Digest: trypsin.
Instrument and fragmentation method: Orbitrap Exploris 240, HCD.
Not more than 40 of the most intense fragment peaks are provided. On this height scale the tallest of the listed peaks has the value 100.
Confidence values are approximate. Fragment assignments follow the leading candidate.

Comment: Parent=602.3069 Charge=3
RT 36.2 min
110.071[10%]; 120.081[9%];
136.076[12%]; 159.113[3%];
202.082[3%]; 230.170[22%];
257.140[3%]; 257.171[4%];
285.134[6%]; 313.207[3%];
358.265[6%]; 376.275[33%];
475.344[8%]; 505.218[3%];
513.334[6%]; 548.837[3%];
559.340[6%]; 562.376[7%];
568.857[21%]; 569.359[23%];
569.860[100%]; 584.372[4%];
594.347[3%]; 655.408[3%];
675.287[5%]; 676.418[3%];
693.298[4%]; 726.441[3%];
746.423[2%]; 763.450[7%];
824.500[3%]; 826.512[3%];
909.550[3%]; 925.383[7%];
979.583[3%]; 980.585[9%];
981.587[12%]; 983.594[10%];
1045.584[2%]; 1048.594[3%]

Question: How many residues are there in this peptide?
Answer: Residue count: 14.

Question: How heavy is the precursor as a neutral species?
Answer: 1803.899 Da, obtained as 3 × (m/z − 1.00728).

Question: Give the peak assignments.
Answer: 110.071 (imm H), 120.081 (imm F), 136.076 (imm Y), 230.170 (intact tag), 257.140 (a2), 285.134 (b2), 358.265 (y1-H2O), 376.275 (y1), 475.344 (y2), 505.218 (b4), 562.376 (y3), 675.287 (b6-H2O), 676.418 (y4), 693.298 (b6), 746.423 (y5-NH3), 763.450 (y5), 925.383 (b8-H2O)

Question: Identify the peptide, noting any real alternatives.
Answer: HFGYTSYSVSNSVK(+229.16) - 0.99

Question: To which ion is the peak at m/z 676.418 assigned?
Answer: m/z 676.418 = y4; the last 4 residues (NSVK), charge 1+.

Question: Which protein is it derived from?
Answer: Cathepsin B (Ctsb, P10605), residues 224 to 237.

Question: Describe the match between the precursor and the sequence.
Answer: m/z (calc) = 602.3071; error = -0.3 ppm.

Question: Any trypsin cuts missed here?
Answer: No site was missed.